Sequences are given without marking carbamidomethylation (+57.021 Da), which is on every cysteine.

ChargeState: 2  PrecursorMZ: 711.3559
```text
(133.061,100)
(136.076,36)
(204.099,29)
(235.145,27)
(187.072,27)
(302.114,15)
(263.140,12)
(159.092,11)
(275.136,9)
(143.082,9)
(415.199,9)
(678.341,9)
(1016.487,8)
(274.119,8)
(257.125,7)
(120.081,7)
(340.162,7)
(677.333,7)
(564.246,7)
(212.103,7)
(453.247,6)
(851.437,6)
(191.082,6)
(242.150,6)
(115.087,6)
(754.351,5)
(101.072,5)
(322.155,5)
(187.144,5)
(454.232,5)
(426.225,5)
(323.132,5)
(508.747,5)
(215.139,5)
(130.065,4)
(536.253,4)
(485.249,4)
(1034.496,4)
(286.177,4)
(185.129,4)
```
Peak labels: 133.061 is y1; 136.076 is imm(Y); 204.099 is y2; 235.145 is a2; 187.072 is y2-NH3; 302.114 is internal N(+0.98)W; 263.140 is b2; 159.092 is imm(W); 275.136 is y3; 143.082 is internal AA; 415.199 is internal N(+0.98)WI; 1016.487 is b8-H2O; 274.119 is internal N(+0.98)W-CO; 257.125 is y3-H2O; 677.333 is b5; 564.246 is b4; 242.150 is internal IQ; 115.087 is internal AA-CO; 101.072 is imm(Q); 187.144 is internal TI-CO; 215.139 is internal TI; 536.253 is a4; 1034.496 is b8; 286.177 is internal TIA; 185.129 is internal IA
First choice: YVN(+0.98)WIQQTIAAN
Confidence in the match: probable
Precursor mass error: -1.0 ppm | Matched intensity: 81% | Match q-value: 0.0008 | Source protein: Trypsin (P00761) | Species: Sus scrofa | Precursor neutral mass: 1420.697 Da

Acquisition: Cleaved with trypsin. MS instrument: Q Exactive HF | fragmentation: HCD.